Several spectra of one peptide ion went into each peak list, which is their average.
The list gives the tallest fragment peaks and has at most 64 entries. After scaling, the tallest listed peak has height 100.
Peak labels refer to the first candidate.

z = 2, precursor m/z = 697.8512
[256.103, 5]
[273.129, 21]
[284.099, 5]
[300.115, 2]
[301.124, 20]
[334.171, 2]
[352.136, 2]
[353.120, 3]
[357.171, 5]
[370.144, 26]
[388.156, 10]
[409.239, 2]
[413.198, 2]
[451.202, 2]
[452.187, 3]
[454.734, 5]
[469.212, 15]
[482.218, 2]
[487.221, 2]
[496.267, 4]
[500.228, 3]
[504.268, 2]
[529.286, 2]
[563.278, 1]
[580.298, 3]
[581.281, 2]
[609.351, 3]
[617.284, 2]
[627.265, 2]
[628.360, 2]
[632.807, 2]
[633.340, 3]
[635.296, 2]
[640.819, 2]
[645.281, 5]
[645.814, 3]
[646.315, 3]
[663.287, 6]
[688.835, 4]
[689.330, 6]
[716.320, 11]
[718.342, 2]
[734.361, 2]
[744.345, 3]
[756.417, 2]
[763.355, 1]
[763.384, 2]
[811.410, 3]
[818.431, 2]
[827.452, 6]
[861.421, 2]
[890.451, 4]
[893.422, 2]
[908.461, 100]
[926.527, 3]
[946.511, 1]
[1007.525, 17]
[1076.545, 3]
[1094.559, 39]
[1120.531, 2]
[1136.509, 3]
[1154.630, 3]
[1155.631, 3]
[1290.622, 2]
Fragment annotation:
a2 273.13
b2-NH3 284.10
int PDS 300.12
b2 301.12
b3-H2O 370.14
b3 388.16
y3 409.24
int PDSL 413.20
y8(2+) 454.73
b4-H2O 469.21
b4 487.22
y4 496.27
int PDSLS 500.23
y9(2+) 504.27
y5 609.35
y11(2+) 640.82
int PDSLSY 663.29
parent-H2O(2+) 688.84
parent-NH3(2+) 689.33
y7 811.41
y8-H2O 890.45
y8 908.46
y9 1007.53
y10-H2O 1076.55
y10 1094.56
Hits:
- NWSVPDSLSYVK [99%]
Mods: none
Formula: C64H95N15O20
Calculated monoisotopic mass: 1393.6878 Da
Backbone bonds with an ion: 8 of 11
Order taken from the database: D6-S7, Y10-K12

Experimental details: The sample is from Zea mays. Which fragmentation method? CID.